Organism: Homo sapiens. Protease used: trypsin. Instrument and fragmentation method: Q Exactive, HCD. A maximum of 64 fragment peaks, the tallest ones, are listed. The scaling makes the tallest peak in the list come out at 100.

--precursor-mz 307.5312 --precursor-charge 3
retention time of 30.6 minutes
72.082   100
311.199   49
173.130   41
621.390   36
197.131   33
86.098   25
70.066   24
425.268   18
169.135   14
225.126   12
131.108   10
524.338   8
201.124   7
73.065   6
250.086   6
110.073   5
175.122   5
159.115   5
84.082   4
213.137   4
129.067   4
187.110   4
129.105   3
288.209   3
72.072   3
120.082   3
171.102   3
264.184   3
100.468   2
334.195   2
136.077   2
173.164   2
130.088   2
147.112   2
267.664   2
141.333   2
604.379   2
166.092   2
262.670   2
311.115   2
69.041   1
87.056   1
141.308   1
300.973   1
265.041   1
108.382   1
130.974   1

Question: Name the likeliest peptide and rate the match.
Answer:
- VSLPVHLR [95%]

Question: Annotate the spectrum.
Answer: [(70.066, "imm P"), (72.082, "imm V"), (86.098, "imm L/I"), (110.073, "imm H"), (159.115, "a2"), (169.135, "internal PV-CO"), (173.130, "internal SL-CO"), (175.122, "y1"), (187.110, "b2"), (197.131, "internal PV"), (201.124, "internal SL"), (213.137, "y3^2"), (262.670, "y4^2"), (288.209, "y2"), (311.199, "y5^2"), (425.268, "y3"), (524.338, "y4"), (621.390, "y5")]

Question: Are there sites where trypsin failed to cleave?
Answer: Count: 0.